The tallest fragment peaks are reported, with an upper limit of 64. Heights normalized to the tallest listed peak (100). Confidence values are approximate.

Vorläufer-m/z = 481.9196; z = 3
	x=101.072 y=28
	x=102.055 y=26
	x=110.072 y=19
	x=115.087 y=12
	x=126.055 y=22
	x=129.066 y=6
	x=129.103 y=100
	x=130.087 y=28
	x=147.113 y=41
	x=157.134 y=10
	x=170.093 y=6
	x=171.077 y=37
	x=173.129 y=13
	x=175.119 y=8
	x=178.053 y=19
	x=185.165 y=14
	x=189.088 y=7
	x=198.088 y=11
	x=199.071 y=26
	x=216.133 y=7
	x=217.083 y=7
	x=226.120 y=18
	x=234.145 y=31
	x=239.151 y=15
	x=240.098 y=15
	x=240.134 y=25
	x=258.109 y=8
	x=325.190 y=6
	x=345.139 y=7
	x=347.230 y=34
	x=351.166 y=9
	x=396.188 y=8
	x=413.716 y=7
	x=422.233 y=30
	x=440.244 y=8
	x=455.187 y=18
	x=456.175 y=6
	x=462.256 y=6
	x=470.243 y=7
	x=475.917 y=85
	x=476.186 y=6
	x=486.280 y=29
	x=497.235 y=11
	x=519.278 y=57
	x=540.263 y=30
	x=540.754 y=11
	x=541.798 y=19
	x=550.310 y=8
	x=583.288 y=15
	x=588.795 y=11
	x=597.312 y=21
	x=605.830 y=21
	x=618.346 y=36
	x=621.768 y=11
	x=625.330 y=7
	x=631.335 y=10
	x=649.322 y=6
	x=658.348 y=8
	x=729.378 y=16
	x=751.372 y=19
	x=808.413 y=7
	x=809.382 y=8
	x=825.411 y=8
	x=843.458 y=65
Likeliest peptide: QSEQKPQVGDLSK
Match probability: 0.99
Monoisotopic mass: 1442.7365 Da
Mass error: +0.3 ppm
Matched intensity: 73%
Order not fixed by the main ion series: S2-E3, P6-Q7
Fragment assignments:
y1 147.113
y2 234.145
y3 347.230
y4 462.256
y5 519.278
y6 618.346
y8 843.458
y8^2+ 422.233
y9^2+ 486.280
y10^2+ 550.310
y12^2+ 658.348
b3 345.139
b12^2+ 649.322
y1-18 129.103
y1-17 130.087
y2-18 216.133
y7-17 729.378
y8-17^2+ 413.716
y10-17^2+ 541.798
y11-18^2+ 605.830
b2-18 198.088
b2-17 199.071
b4-18 455.187
b4-17 456.175
b5-18 583.288
b7-17 809.382
b10-18^2+ 540.263
b10-17^2+ 540.754
a1 101.072
precursor-18^3+ 475.917
int. SE-28 189.088
int. SE 217.083
int. PQ 226.120
int. EQ-18 240.098
int. EQ 258.109
int. PQV 325.190
int. PQVGD 497.235
immonium E 102.055

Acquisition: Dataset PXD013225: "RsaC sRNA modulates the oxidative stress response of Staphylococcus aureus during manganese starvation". Sample species: Staphylococcus aureus. Cytoplasmic protein extracts from cells grown 6 h, trypsin digestion, label-free spectral count nanoLC-MS/MS (TripleTOF 5600 or Q Exactive), in triplicate. Sample conditions: material: cytoplasmic proteins; method: label-free nanoLC-MS/MS. Proteolysis was carried out with trypsin.